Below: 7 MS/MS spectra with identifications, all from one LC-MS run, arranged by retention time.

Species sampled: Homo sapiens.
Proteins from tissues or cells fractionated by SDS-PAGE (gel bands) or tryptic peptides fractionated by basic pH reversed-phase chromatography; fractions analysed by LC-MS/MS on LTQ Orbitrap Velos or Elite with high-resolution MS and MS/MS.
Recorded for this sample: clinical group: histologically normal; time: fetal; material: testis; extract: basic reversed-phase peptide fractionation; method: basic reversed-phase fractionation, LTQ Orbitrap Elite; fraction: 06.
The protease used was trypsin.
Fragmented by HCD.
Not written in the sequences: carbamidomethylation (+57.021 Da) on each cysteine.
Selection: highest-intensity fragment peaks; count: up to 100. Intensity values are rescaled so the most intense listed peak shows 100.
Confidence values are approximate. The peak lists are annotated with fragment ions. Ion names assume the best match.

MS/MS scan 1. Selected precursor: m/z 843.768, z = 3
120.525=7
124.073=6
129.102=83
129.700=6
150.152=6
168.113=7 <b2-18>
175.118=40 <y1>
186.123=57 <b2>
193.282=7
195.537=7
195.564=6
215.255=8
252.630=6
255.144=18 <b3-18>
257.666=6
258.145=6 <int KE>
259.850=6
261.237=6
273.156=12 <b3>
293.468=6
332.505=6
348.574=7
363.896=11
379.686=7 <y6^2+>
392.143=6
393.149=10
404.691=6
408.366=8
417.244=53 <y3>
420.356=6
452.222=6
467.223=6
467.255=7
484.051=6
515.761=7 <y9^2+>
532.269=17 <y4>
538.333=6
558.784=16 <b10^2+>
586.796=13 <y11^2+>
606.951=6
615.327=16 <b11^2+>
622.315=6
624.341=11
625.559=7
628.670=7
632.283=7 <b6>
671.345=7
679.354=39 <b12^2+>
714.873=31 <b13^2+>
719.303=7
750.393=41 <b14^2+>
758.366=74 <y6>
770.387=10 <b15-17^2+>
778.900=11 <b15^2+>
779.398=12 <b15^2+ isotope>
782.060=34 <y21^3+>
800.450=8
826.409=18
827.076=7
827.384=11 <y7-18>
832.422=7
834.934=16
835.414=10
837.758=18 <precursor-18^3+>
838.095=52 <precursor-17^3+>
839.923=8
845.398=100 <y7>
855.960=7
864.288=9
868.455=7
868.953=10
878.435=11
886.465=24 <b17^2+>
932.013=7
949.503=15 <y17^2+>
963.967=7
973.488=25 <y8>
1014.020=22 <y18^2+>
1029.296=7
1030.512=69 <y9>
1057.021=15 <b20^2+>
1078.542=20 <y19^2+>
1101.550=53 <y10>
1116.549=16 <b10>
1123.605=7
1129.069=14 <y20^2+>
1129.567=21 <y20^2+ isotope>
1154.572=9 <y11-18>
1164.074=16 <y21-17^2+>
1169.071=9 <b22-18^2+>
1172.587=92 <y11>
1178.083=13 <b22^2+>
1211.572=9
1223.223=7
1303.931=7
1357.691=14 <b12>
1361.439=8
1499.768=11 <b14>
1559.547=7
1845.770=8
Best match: GKSTEEARKELQAAGKSPEDLER
Probability correct: 0.99
Theoretical neutral mass: 2528.2831 Da | Matched intensity: 70% | Protein's organism: Homo sapiens | Measured neutral mass: 2528.282 Da | Stretches of unproven order: G1-K2, A7-E10, P18-E19, L21-E22

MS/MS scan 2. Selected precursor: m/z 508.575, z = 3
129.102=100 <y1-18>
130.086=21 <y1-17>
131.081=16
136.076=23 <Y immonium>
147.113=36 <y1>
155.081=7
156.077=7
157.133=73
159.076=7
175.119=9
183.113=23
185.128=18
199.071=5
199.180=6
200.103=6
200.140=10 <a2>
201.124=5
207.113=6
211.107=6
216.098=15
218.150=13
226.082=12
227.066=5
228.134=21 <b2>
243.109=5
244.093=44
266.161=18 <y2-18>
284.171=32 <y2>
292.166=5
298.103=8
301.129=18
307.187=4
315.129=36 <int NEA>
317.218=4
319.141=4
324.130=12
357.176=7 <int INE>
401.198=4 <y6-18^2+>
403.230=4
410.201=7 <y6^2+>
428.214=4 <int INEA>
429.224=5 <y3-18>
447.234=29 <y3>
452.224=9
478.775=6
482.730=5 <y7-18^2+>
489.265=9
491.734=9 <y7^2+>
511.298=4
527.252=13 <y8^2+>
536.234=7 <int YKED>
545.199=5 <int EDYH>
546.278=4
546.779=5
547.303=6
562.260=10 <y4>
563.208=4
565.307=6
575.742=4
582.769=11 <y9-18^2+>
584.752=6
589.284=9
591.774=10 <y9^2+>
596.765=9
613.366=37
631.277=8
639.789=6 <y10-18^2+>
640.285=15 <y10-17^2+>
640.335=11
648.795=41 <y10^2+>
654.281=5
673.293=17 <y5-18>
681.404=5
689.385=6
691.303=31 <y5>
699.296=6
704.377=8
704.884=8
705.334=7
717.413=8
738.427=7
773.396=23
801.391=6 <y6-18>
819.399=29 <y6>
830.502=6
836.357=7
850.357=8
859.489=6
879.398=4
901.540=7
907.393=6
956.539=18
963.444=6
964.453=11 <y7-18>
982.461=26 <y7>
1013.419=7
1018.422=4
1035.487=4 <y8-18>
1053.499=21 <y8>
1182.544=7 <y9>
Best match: [+43.0058]-AINEAYKEDYHK
Probability correct: 0.99
Theoretical neutral mass: 1522.7052 Da | Matched intensity: 50% | Protein's organism: Homo sapiens | Measured neutral mass: 1522.703 Da | Stretches of unproven order: A1-I2

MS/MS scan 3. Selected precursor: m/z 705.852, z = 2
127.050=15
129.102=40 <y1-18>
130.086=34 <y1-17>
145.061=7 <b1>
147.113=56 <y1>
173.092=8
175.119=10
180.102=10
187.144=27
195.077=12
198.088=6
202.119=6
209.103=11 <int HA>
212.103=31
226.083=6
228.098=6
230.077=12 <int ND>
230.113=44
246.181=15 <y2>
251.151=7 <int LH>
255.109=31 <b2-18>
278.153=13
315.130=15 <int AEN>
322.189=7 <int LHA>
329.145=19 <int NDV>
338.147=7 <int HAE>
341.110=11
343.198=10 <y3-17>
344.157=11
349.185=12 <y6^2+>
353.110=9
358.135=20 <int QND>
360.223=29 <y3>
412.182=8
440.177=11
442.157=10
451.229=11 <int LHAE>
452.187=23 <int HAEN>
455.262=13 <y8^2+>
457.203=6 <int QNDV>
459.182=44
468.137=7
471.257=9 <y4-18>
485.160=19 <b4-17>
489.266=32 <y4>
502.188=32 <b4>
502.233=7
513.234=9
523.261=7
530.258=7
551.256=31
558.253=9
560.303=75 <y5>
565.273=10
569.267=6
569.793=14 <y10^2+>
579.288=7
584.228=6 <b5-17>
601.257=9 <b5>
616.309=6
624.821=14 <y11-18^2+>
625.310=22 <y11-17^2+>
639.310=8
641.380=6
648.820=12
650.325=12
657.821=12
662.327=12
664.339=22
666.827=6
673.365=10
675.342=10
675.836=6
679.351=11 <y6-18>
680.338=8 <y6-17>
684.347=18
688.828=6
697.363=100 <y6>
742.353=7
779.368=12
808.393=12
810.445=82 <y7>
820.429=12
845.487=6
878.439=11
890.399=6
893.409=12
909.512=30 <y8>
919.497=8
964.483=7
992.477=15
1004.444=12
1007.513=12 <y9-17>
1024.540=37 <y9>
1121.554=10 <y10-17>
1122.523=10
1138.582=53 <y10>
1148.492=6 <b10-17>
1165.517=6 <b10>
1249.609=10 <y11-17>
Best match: [+43.0058]-TQNDVLHAENVK
Probability correct: 0.99
Theoretical neutral mass: 1409.6899 Da | Matched intensity: 59% | Protein's organism: Homo sapiens | Measured neutral mass: 1409.689 Da | Stretches of unproven order: none

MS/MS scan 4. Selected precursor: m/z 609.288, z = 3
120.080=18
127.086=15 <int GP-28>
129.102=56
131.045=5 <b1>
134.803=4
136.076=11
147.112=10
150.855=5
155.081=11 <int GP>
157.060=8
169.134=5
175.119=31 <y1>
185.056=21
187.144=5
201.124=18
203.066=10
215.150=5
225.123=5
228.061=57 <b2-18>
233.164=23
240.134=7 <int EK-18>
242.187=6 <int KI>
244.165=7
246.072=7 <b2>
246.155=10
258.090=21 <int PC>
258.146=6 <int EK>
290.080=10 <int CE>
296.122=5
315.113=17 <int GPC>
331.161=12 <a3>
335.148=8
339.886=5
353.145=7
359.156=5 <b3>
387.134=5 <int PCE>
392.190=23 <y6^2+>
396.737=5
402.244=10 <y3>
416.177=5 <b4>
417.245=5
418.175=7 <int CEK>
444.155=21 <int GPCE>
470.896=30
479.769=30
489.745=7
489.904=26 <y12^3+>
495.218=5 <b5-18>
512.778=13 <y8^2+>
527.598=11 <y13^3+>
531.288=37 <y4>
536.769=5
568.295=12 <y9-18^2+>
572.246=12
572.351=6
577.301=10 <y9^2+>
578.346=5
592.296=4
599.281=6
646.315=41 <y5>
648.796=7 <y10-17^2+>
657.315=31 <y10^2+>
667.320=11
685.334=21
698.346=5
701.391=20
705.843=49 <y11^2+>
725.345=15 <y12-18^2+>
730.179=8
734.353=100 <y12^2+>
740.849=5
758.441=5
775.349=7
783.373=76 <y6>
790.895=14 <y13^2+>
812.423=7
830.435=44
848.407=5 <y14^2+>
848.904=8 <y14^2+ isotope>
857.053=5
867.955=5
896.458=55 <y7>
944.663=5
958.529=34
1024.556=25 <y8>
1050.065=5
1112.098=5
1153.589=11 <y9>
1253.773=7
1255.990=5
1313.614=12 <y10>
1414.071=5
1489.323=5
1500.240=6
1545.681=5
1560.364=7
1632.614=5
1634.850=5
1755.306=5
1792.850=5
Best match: [+43.0058]-SDLGPCEKIHDENLR
Probability correct: 0.99
Theoretical neutral mass: 1824.8425 Da | Matched intensity: 58% | Protein's organism: Homo sapiens | Measured neutral mass: 1824.842 Da | Stretches of unproven order: N13-L14

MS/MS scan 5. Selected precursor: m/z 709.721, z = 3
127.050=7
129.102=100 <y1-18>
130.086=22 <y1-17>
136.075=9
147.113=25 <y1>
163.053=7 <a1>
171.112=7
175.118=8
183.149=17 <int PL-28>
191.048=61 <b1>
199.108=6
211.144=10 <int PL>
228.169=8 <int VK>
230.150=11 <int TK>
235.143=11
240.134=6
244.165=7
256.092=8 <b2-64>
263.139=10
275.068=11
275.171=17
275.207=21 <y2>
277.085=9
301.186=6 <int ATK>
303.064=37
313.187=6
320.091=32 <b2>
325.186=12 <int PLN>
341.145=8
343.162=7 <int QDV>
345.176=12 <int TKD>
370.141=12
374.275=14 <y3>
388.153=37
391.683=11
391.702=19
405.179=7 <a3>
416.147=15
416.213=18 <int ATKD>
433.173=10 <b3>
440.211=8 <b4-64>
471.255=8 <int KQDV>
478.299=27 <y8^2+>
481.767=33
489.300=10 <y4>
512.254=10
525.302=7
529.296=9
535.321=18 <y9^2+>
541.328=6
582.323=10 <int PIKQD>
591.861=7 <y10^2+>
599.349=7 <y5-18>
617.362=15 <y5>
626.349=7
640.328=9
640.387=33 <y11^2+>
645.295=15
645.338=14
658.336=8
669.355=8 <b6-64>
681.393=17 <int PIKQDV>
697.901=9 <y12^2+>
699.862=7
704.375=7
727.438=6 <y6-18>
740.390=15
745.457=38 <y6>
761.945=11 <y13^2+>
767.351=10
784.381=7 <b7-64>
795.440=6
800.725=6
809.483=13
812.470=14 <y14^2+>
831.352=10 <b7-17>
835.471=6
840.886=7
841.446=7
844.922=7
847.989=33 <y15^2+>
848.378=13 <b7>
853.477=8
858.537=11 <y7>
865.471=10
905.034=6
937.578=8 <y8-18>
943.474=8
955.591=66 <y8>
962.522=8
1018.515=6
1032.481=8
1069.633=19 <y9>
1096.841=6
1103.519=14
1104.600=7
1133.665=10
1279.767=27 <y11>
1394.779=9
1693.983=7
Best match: [+43.0058]-M[+15.9949]EIATKDPLNPIKQDVKK
Probability correct: 0.99
Theoretical neutral mass: 2126.1405 Da | Matched intensity: 60% | Protein's organism: Homo sapiens | Measured neutral mass: 2126.141 Da | Stretches of unproven order: none

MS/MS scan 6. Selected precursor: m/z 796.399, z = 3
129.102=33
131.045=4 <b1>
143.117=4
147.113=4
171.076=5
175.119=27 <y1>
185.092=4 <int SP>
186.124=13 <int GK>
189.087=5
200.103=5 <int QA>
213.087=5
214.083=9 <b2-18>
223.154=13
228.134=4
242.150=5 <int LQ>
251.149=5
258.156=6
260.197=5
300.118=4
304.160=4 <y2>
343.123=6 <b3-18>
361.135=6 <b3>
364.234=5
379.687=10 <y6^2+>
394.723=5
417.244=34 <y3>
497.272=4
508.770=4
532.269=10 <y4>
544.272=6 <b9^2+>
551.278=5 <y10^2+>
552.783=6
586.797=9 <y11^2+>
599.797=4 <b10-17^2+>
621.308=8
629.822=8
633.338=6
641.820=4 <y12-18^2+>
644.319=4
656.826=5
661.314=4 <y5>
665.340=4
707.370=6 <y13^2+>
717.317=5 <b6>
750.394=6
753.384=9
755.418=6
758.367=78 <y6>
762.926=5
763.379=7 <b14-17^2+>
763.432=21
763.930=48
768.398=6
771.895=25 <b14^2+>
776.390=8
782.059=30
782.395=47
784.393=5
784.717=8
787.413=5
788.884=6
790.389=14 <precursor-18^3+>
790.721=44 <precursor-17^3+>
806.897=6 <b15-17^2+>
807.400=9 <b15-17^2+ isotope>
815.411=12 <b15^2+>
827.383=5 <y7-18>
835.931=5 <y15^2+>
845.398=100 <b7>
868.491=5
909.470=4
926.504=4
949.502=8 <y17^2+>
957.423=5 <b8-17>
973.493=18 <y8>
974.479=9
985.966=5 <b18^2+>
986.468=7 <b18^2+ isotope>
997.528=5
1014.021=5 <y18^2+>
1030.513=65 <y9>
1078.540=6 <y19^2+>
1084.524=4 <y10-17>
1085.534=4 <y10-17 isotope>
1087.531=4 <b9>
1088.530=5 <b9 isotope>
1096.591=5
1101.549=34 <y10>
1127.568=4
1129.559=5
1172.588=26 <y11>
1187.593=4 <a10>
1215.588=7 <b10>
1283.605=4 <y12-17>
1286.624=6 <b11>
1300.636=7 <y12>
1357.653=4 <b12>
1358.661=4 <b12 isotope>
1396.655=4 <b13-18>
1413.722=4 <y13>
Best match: [+43.0058]-STEEARKELQAAGKSPEDLER
Probability correct: 0.99
Theoretical neutral mass: 2386.1724 Da | Matched intensity: 64% | Protein's organism: Homo sapiens | Measured neutral mass: 2386.175 Da | Stretches of unproven order: A5-R6

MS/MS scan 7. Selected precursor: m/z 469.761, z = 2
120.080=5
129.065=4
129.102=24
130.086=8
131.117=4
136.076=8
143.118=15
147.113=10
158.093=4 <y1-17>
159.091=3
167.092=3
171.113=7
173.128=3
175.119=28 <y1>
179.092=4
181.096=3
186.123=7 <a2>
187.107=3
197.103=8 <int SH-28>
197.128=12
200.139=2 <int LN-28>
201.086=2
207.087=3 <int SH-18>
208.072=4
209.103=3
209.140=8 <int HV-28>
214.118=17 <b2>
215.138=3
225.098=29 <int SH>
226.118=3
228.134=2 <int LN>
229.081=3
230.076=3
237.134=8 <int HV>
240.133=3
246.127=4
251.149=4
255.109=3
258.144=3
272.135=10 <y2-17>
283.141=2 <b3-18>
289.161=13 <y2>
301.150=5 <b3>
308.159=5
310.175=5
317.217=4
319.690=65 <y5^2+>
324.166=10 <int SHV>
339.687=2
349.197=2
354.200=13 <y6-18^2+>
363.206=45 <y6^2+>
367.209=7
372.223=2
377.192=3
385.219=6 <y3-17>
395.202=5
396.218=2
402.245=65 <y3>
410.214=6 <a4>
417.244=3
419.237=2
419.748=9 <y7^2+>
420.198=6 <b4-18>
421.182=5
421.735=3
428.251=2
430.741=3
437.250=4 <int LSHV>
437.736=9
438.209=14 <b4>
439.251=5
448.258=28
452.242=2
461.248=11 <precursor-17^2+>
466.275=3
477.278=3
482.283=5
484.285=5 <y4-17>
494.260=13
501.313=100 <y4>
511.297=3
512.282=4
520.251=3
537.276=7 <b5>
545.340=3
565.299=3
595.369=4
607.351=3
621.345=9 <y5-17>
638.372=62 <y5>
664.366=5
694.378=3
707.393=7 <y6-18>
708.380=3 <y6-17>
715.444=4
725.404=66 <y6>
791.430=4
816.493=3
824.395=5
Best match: [+43.0058]-GLSHVLNR
Probability correct: 0.99
Theoretical neutral mass: 937.5094 Da | Matched intensity: 67% | Protein's organism: Homo sapiens | Measured neutral mass: 937.507 Da | Stretches of unproven order: none